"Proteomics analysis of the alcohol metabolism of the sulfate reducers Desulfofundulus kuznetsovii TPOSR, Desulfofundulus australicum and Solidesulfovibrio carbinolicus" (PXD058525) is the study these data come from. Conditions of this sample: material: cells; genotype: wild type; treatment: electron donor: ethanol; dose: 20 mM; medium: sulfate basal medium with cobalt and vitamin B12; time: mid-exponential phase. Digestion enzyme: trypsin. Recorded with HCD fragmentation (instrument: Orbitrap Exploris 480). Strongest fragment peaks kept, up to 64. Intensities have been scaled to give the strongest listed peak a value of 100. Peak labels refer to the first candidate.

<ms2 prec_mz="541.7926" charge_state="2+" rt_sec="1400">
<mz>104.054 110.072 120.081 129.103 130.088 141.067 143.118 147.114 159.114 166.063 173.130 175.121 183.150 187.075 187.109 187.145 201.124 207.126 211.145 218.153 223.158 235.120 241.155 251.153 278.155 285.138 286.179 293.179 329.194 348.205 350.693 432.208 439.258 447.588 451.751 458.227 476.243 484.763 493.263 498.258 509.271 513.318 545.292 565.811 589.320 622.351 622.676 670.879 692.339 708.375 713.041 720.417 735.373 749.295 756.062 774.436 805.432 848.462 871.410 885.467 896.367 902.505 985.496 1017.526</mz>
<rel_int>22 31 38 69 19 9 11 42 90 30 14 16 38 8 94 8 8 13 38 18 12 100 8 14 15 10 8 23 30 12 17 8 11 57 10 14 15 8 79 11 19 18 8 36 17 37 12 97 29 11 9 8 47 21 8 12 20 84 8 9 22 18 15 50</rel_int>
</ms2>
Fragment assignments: 235.120 -> b2; 848.462 -> y7; 493.263 -> y8^2+; 129.103 -> y1-H2O; 735.373 -> y6; 147.114 -> y1; 110.072 -> imm(H); 692.339 -> b6; 104.054 -> imm(M); 805.432 -> b7; 130.088 -> y1-NH3; 278.155 -> y2; 458.227 -> internal ITEN; 207.126 -> a2; 348.205 -> b3
Ranked matches:
- PHITENLMK (prob. 99%)
Mods: none | Chemical formula: C47H79N13O14S | Calculated monoisotopic mass: 1081.5590 Da | Share of listed intensity explained: 35% | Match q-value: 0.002 | Order taken from the database: T4-N6